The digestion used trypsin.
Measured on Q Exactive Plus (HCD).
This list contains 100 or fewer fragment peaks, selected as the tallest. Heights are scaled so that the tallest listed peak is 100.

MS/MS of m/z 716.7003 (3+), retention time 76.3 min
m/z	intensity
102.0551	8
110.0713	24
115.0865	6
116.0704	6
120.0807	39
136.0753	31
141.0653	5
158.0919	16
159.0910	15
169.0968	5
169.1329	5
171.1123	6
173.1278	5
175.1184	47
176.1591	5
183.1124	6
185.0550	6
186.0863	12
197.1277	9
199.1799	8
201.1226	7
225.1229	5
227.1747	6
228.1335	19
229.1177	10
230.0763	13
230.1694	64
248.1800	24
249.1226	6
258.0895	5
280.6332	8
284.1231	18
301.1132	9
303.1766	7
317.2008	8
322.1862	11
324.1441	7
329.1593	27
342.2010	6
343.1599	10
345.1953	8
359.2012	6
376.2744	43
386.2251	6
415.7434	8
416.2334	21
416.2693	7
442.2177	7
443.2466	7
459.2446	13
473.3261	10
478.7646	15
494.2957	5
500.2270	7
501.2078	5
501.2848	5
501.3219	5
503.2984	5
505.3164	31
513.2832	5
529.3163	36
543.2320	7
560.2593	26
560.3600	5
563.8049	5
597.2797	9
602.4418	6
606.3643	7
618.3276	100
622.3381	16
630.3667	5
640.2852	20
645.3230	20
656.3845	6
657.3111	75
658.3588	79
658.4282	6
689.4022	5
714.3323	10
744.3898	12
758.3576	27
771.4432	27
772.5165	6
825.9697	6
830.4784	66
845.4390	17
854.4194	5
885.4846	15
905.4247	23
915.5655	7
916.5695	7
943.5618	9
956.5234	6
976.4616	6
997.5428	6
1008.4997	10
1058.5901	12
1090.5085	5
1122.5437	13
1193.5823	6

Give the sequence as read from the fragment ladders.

With a charge of 3+, the precursor at m/z 716.7003 amounts to 2147.079 Da as a neutral molecule.

We read the y series from the C-terminus, starting from water plus a proton (19.018):
y1 175.1184: +156.1006 = R
y2 303.1766: +128.0582 = Q
y4 560.2593: +257.0827 = possibly C(+57.02) + P, or E + Q (order not shown)
y5 657.3111: +97.0518 = P
y6 758.3576: +101.0465 = T
y7 905.4247: +147.0671 = F
y8 976.4616: +71.0369 = A
y9 1090.5085: +114.0469 = N
From the last y ion up to MH+: 1057.58 = an unassigned stretch

Series: b; read from: N-terminus; start: a proton (1.007):
b1 317.2008: +316.1935 = S with the terminal +229.16
b2 416.2693: +99.0685 = V
b3 503.2984: +87.0291 = S
b4 618.3276: +115.0292 = D
b6 830.4784: +212.1508 = possibly L/I + V (order not shown)
b7 943.5618: +113.0834 = L/I
b8 1058.5901: +115.0283 = D

Sequence with mass gaps: [TMT6plex]-SVSD<212.1508>LDNAFTP<257.0827>QR. L = Leu or Ile.

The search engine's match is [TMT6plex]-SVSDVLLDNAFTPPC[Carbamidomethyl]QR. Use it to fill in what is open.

- VL: calculated 212.152, observed 212.1508
- PC[Carbamidomethyl]: calculated 257.083, observed 257.0827
The peptide's calculated mass is 2147.088 Da.

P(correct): 0.99
Peaks accounted for: y1 +R (175.1184) | y2 +Q (303.1766) | y4 +PC[Carbamidomethyl] (560.2593) | y4^2+ (280.6332) | y5 +P (657.3111) | y5^2+ (329.1593) | y6 +T (758.3576) | y7 +F (905.4247) | y8 +A (976.4616) | y9 +N (1090.5085) | b1 +[TMT6plex]-S (317.2008) | b2 +V (416.2693) | b3 +S (503.2984) | b4 +D (618.3276) | b6 +VL (830.4784) | b7 +L (943.5618) | b8 +D (1058.5901) | y1-17 (158.0919) | y4-17 (543.2320) | y5-17 (640.2852) | a7 (915.5655) | internal DNA (301.1132) | internal LLD (342.2010) | internal LDN (343.1599) | Imm-F (120.0807) | cleaved tag (230.1694) | a7 M+1 (916.5695)